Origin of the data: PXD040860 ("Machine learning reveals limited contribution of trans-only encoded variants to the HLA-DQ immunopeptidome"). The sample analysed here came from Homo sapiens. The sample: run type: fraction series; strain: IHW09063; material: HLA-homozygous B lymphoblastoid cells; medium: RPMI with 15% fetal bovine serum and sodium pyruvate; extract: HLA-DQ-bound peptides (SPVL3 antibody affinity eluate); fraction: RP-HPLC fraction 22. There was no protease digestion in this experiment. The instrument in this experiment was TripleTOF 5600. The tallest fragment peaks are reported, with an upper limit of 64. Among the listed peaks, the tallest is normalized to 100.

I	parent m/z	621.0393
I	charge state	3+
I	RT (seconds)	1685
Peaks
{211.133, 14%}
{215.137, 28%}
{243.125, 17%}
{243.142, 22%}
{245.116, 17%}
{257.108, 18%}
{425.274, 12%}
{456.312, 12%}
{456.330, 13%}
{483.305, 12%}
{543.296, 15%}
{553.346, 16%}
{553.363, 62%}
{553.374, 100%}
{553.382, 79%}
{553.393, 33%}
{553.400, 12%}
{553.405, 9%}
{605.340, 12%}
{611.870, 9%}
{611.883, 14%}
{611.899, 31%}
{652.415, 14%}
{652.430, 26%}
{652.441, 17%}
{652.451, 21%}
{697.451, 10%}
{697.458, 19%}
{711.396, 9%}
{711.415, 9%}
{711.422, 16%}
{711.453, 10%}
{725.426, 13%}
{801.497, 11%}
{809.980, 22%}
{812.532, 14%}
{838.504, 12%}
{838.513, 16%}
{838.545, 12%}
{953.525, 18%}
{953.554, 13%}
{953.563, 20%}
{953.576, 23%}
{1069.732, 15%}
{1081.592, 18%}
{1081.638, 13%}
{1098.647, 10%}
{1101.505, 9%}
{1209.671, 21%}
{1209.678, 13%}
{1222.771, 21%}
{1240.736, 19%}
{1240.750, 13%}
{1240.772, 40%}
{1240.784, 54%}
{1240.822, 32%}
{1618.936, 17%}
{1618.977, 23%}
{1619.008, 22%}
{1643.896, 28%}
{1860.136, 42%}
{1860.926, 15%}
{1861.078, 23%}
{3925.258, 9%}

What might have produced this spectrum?
LELGRGVLDQQVPPLVK (secure, 99%)

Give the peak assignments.
y4 at 456.312, y5 at 553.374, y6 at 652.441, y15 at 1618.977, y15²⁺ at 809.980, b2 at 243.142, b7 at 725.426, b8 at 838.513, b9 at 953.554, b10 at 1081.592, b11 at 1209.671, b11²⁺ at 605.340, y15-NH3²⁺ at 801.497, a2 at 215.137, precursor at 1861.078

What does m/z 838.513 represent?
The signal at m/z 838.513 corresponds to b8, namely the first 8 residues (LELGRGVL), charge 1+.

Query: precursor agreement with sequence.
The error is +6.9 ppm, given a calculated m/z of 621.0350.

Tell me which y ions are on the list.
y4, y5, y6 and y15.

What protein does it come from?
Hereditary hemochromatosis protein (HFE, Q30201), residues 195 to 211.